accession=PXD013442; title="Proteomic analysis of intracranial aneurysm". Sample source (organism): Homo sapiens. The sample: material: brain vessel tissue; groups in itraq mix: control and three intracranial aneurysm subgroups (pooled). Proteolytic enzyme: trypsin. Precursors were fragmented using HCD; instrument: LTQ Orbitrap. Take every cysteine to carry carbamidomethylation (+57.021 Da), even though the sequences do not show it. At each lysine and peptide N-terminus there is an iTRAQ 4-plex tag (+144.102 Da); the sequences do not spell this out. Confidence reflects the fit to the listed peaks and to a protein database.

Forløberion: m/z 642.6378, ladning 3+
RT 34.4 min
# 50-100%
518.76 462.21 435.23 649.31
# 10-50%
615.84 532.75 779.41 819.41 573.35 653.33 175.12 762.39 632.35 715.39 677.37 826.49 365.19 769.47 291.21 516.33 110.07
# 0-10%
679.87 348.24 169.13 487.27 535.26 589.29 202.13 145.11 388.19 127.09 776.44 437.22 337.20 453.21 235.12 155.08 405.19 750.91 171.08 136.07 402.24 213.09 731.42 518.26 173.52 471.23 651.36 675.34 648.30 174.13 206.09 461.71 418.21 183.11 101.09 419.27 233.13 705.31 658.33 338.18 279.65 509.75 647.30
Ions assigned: y1 = 175.12, y3 = 402.24, y6 = 675.34, y12^3+ = 462.21, b11^2+ = 705.31, y11-H2O^2+ = 648.30, Imm-H = 110.07, Imm-Y = 136.07, whole tag = 145.11
Call: SFYANNHCIGTDLNR (prob. 0.90)
PTMs: only the fixed ones; Monoisotopic mass: 1924.8972 Da; Precursor error: -2.9 ppm; Explained intensity: 16%; Bond coverage: 5 of 14; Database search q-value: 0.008; Precursor neutral mass: 1924.892 Da; Residues whose order the peaks leave open: S1-Y3, A4-I9, G10-T11, L13-N14